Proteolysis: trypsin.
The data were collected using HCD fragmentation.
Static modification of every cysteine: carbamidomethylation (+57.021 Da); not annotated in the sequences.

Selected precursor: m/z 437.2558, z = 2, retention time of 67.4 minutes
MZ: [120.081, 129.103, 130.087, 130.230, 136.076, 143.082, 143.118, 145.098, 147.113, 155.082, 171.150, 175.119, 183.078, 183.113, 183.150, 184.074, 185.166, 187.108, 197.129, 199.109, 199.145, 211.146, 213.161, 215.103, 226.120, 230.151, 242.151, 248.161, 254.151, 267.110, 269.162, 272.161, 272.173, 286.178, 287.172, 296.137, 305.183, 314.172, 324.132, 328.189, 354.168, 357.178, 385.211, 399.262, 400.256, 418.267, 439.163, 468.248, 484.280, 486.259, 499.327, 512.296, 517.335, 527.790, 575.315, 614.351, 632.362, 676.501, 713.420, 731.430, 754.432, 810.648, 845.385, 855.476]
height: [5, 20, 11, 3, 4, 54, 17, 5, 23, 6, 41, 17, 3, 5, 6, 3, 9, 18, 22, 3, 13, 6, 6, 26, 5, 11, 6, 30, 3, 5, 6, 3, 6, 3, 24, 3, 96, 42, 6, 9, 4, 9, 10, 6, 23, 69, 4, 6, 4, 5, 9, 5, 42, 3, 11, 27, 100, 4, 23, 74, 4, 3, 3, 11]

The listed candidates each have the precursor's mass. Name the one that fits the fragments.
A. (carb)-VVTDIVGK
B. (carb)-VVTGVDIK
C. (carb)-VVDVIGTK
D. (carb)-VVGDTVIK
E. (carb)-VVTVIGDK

Choice C ((carb)-VVDVIGTK). Matched b and y fragment ions: 5 for A, 5 for B, 10 for C, 5 for D and 5 for E.

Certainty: 99%
Ions assigned:
129.103	y1-H2O
130.087	y1-NH3
143.082	b1
147.113	y1
185.166	internal-VI-CO
187.108	internal-VD-CO
213.161	internal-VI
215.103	internal-VD
230.151	y2-H2O
242.151	b2
248.161	y2
254.151	internal-IGT-H2O
272.161	internal-IGT
287.172	y3-H2O
305.183	y3
314.172	internal-VDV
328.189	internal-DVI
357.178	b3
385.211	internal-DVIG
400.256	y4-H2O
418.267	y4
499.327	y5-H2O
517.335	y5
614.351	y6-H2O
632.362	y6
713.420	y7-H2O
731.430	y7